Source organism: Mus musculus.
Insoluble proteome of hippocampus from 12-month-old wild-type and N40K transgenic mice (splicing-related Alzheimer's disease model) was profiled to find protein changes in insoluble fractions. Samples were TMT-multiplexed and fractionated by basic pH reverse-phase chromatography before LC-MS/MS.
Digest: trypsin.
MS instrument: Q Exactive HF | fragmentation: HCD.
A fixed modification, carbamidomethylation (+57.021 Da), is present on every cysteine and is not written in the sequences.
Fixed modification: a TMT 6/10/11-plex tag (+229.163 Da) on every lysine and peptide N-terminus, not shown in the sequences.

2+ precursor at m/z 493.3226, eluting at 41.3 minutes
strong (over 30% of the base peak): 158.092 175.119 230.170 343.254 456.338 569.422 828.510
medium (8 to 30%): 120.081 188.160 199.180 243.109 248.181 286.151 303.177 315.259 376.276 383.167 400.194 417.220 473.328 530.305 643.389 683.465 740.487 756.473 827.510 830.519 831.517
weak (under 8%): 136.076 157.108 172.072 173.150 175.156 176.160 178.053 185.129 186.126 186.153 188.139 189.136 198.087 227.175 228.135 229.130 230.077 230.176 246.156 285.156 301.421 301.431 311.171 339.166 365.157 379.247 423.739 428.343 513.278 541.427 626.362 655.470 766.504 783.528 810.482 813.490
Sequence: LLLNGAR
Probability: 99%
Next best: none
PTMs: only the fixed ones | Molecular formula: C41[13C]4H81N12[15N]O11 | Intensity explained: 65% | Bonds covered: 6 of 6 | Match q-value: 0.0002 | Source protein: E3 ubiquitin-protein ligase HUWE1 (Huwe1, Q7TMY8) | Protein positions: 3623-3629 | Organism: Mus musculus | Measured neutral mass: 984.631 Da
Fragment ions: 230.170 -> tag ion; 175.119 -> y1; 456.338 -> b2; 343.254 -> b1; 158.092 -> y1-NH3; 569.422 -> b3; 643.389 -> y6; 315.259 -> a1; 740.487 -> b5; 683.465 -> b4; 400.194 -> y4-NH3; 530.305 -> y5; 286.151 -> y3-NH3; 303.177 -> y3; 417.220 -> y4; 243.109 -> internal NGA; 199.180 -> internal LL-CO; 428.343 -> a2; 227.175 -> internal LL; 513.278 -> y5-NH3; 229.130 -> y2-NH3; 172.072 -> internal NG; 285.156 -> internal LNG; 228.135 -> internal LN; 246.156 -> y2; 626.362 -> y6-NH3; 541.427 -> a3; 655.470 -> a4; 157.108 -> y1-H2O